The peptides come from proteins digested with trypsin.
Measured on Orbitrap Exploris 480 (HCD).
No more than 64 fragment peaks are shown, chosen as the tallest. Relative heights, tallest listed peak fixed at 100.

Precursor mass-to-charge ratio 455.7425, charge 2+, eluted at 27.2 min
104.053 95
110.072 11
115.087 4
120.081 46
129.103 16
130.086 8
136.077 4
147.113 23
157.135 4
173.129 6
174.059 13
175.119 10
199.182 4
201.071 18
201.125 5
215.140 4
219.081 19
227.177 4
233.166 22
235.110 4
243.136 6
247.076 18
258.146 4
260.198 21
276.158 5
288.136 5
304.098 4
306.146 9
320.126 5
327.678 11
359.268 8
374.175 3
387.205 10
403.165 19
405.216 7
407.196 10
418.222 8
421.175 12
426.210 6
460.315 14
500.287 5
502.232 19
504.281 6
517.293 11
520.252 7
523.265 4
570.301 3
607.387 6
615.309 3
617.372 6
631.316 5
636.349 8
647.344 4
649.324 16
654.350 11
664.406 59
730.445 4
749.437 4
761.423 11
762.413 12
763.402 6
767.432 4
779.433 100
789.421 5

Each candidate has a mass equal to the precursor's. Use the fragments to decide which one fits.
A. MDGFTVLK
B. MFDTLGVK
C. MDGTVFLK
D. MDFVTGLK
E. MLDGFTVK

Choice A (MDGFTVLK). Match counts for b and y ions: 9 for A, 2 for B, 7 for C, 5 for D and 3 for E.

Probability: 99%
Peak annotations:
- immonium M, 104.05
- immonium F, 120.08
- y1-H2O, 129.10
- y1-NH3, 130.09
- y1, 147.11
- internal TV-CO, 173.13
- internal TV, 201.13
- a2, 219.08
- b2, 247.08
- y2, 260.20
- internal GFT-H2O, 288.14
- b3, 304.10
- internal GFT, 306.15
- internal DGF, 320.13
- y3, 359.27
- internal GFTV, 405.22
- internal DGFT, 421.18
- y4, 460.32
- y5, 607.39
- y6, 664.41
- y7-H2O, 761.42
- y7-NH3, 762.41
- y7, 779.43
Probably co-isolated: GRPDPLLLTEVR [z=3] - y1 175.12, b4 426.21, y4 504.28, b5 523.27, b6 636.35, y6 730.45, b7 749.44